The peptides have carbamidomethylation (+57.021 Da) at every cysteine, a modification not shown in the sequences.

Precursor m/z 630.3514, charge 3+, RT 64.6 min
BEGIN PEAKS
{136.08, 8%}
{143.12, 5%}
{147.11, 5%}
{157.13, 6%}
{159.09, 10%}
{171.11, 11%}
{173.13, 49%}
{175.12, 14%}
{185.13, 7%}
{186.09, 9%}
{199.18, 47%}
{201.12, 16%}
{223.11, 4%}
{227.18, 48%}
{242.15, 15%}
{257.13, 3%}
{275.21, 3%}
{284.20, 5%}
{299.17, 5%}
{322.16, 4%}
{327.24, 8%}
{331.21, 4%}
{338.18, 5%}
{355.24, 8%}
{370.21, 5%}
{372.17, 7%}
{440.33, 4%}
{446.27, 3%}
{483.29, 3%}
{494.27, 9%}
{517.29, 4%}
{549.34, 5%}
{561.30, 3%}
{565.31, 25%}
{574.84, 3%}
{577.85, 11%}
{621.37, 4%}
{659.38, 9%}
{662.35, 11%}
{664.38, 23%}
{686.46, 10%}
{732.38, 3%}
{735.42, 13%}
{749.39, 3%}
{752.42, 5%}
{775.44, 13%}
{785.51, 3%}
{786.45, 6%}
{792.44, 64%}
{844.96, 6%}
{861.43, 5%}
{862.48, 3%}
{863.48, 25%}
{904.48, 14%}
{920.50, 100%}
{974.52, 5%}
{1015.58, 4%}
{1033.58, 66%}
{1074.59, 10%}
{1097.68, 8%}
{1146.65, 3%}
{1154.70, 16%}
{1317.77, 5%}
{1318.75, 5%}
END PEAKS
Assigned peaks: {"136.08": "imm Y", "147.11": "y1", "159.09": "imm W", "173.13": "a2", "201.12": "b2", "275.21": "y2", "299.17": "internal IGQ", "372.17": "internal GQW", "549.34": "y10++", "577.85": "y11++", "659.38": "y12++", "686.46": "y6", "752.42": "y13++", "844.96": "y15++", "1097.68": "y10", "1154.70": "y11", "1317.77": "y12"}
Top hit: SIGQWYGPNTVAQVLKK
Certainty: 0.99
Modified residues: none | Protein match: Cysteine protease ATG4B (ATG4B, Q9Y4P1) | Residues: 138-154 | Order not fixed by the main ion series: S1-I2, G3-Q4, P8-V11, A12-L15
Looks chimeric with: LLLGAGAVAYGVR (2+), giving y1 175.12, b2 227.18, y3 331.21, y4 494.27, y5 565.31, y6 664.38, y7 735.42, y8 792.44, y9 863.48, y10 920.50, y11 1033.58

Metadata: The biological material was derived from Homo sapiens. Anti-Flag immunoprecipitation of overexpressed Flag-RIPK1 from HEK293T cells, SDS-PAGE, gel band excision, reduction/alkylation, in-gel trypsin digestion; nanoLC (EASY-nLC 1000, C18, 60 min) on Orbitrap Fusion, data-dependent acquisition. Sample details: strain: HEK293T; material: cells; genotype: overexpression of Flag-tagged human RIPK1; treatment: anti-Flag pull-down of Flag-RIPK1; extract: anti-Flag immunoprecipitate, in-gel tryptic digest. Protein cleavage by trypsin. MS2 spectra: HCD, acquired on Orbitrap Fusion.